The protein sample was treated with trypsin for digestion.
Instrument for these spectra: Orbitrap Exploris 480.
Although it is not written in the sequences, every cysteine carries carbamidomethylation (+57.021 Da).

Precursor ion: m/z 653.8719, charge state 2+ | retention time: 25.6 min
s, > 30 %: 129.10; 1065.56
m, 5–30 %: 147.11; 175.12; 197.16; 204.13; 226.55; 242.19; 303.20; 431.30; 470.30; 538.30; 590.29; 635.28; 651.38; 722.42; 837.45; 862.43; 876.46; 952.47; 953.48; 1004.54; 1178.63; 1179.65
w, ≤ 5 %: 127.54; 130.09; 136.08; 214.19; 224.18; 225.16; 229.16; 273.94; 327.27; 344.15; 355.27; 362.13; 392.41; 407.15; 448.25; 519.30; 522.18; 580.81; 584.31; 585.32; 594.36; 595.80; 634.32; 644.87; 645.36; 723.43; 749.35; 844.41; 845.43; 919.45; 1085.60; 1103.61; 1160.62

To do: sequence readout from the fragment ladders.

The 2+ precursor at m/z 653.8719 corresponds to a neutral mass of 1305.729 Da.

y series read C-terminus first; origin at water plus a proton (19.018):
y1 147.11: +128.09 = K
y2 204.13: +57.02 = G
y3 303.20: +99.07 = V
y4 431.30: +128.10 = K
y5 594.36: +163.06 = Y
y6 651.38: +57.02 = G
y7 722.42: +71.04 = A
y8 837.45: +115.03 = D
y9 952.47: +115.02 = D
y10 1065.56: +113.09 = L/I
y11 1178.63: +113.07 = L/I
End of the y ladder to MH+: 128.11 = K

b-ion ladder, read starting at the N-terminus, from a single proton (1.007):
b2 242.19: +241.18 = tentatively K + L/I, order unknown
b3 355.27: +113.08 = L/I
b4 470.30: +115.03 = D
b5 585.32: +115.02 = D
b? 876.46: +291.14 = tentatively K + Y, or Q + Y, order unknown
b? 1004.54: +128.08 = K
b? 1103.61: +99.07 = V
b? 1160.62: +57.01 = G
The whole peptide (MH+ - H2O) lies 128.11 above the last b ion, matching K

Sequence matched: KILDDAGYKVGK (theoretical mass 1305.729 Da). The masses do not tell L from I, so that choice is not read from the ladders.

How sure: almost certain, 99%
Ion assignments: 129.10: y(1)-H2O; 130.09: y(1)-NH3; 136.08: imm(Y); 147.11: y(1); 204.13: y(2); 214.19: a(2); 224.18: b(2)-H2O; 225.16: b(2)-NH3; 242.19: b(2); 303.20: y(3); 327.27: a(3); 344.15: int. LDD; 355.27: b(3); 407.15: int. DAGY; 431.30: y(4); 448.25: int. GYKV; 470.30: b(4); 580.81: b(11)++; 585.32: b(5); 594.36: y(5); 644.87: precursor-H2O++; 645.36: precursor-NH3++; 651.38: y(6); 722.42: y(7); 837.45: y(8); 876.46: b(8); 952.47: y(9); 1004.54: b(9); 1065.56: y(10); 1085.60: b(10)-H2O; 1103.61: b(10); 1160.62: b(11); 1178.63: y(11)